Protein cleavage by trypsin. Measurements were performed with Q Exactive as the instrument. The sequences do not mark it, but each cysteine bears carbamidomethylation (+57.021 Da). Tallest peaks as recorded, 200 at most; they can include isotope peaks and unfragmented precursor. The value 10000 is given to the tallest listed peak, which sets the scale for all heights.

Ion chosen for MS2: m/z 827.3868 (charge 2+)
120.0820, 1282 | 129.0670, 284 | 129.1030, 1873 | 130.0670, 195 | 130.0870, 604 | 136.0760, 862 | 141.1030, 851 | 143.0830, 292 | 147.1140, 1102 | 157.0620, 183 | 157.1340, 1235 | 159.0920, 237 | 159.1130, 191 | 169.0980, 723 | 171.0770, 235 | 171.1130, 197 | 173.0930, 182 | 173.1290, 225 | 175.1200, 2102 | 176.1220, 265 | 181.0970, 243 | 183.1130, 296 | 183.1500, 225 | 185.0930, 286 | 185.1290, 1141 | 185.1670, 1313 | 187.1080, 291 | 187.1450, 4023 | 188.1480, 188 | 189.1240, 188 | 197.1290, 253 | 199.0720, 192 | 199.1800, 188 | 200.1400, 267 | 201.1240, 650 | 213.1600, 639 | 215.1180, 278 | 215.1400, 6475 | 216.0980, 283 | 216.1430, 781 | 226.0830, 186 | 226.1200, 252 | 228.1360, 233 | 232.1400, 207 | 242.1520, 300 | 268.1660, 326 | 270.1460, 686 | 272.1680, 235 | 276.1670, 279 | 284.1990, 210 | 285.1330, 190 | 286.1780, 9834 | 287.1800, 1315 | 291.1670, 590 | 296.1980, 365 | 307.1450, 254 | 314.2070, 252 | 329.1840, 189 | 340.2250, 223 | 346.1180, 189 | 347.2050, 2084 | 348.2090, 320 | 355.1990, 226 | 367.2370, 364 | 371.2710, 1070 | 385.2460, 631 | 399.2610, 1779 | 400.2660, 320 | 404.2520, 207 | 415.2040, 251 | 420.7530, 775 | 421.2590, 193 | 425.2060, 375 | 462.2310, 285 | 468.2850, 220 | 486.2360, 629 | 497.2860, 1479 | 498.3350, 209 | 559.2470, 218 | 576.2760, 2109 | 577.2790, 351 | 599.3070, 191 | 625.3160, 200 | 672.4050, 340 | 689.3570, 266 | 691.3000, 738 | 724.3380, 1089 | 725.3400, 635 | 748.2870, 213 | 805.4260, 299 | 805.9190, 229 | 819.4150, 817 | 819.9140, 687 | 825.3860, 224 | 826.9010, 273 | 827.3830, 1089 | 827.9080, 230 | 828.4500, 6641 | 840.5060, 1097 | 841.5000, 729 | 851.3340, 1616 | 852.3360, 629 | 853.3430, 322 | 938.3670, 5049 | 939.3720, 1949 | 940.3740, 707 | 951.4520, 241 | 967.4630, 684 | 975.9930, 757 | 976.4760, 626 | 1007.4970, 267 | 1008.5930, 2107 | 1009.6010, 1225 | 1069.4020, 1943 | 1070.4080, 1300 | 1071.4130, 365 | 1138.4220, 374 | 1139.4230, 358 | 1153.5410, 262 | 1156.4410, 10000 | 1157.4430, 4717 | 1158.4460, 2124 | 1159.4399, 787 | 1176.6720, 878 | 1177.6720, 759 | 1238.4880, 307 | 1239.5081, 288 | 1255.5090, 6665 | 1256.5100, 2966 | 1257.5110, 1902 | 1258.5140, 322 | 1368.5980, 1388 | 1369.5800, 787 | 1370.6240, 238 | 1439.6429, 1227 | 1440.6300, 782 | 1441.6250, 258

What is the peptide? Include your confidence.
TLAIVSMSCDNDATR
Estimated confidence: very strong, 99%

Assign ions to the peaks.
- internal-LA-CO, 157.1340
- internal-VS-CO, 159.1130
- internal-VS-H2O, 169.0980
- internal-AT, 173.0930
- y1+, 175.1200
- y1+ isotope, 176.1220
- internal-LA, 185.1290
- internal-IV-CO, 185.1670
- internal-VS, 187.1080
- a2+, 187.1450
- a2+ isotope, 188.1480
- b2-H2O+, 197.1290
- internal-IV, 213.1600
- b2+, 215.1400
- b2+ isotope, 216.1430
- b3-H2O+, 268.1660
- y2+, 276.1670
- internal-AIV, 284.1990
- b3+, 286.1780
- b3+ isotope, 287.1800
- y3+, 347.2050
- y3+ isotope, 348.2090
- b4+, 399.2610
- b4+ isotope, 400.2660
- y4+, 462.2310
- b5+, 498.3350
- y5-NH3+, 559.2470
- y5+, 576.2760
- y5+ isotope, 577.2790
- y6+, 691.3000
- prec++, 827.3830
- y7+, 851.3340
- y7+ isotope, 852.3360
- y7+ 2nd isotope, 853.3430
- y8+, 938.3670
- y8+ isotope, 939.3720
- y8+ 2nd isotope, 940.3740
- y9+, 1069.4020
- y9+ isotope, 1070.4080
- y9+ 2nd isotope, 1071.4130
- y10-H2O+, 1138.4220
- y10-H2O+ isotope, 1139.4230
- y10+, 1156.4410
- y10+ isotope, 1157.4430
- y10+ 2nd isotope, 1158.4460
- y10+ 3rd isotope, 1159.4399
- y11-NH3+, 1238.4880
- y11+, 1255.5090
- y11+ isotope, 1256.5100
- y11+ 2nd isotope, 1257.5110
- y11+ 3rd isotope, 1258.5140
- y12+, 1368.5980
- y13+, 1439.6429

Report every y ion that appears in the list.
y1, y2, y3, y4, y5, y6, y7, y8, y9, y10, y11, y12 and y13.

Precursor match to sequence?
The m/z calculates to 827.3822, so the error is +5.6 ppm.

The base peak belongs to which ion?
The peak at m/z 1156.4410 belongs to y10+, i.e. the last 10 residues (SMSCDNDATR), charge 1+.